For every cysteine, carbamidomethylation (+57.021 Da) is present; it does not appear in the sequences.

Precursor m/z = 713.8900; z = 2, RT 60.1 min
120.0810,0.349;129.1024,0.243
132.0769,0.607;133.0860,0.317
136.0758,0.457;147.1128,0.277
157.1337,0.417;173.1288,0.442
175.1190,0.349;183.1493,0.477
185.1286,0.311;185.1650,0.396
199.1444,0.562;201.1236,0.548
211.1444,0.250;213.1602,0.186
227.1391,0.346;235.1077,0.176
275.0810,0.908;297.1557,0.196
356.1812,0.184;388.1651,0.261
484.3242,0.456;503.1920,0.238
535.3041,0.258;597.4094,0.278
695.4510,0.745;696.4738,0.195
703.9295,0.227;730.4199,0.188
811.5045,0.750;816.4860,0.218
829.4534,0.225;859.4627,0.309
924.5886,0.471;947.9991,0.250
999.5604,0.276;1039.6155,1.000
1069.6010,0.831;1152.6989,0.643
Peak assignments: 175.1190 is y(1) +R | 484.3242 is y(4) +PVL | 597.4094 is y(5) +L | 696.4738 is y(6) +V | 811.5045 is y(7) +S(fo) | 924.5886 is y(8) +L | 1039.6155 is y(9) +D | 1152.6989 is y(10) +L | 275.0810 is b(2) +NC | 388.1651 is b(3) +L | 503.1920 is b(4) +D
Match: NCLDLS(fo)VLPVLR - 0.90
Molecular formula: C62H107N17O19S
Theoretical neutral mass: 1425.7650 Da
Matched intensity: 35%
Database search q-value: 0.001
Precursor neutral mass: 1425.765 Da
Order taken from the database: N1-C2, P9-L11

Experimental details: Taxon: Synechocystis sp. PCC 6803 substr. GT-I. Sample conditions: strain: PCC 6803 substrain GT-I; material: cells; medium: BG-11; setting: turbidostat photobioreactor, artificial day-night light regime, 7% CO2. The protease here was trypsin. Acquisition details: instrument Q Exactive HF, fragmentation HCD.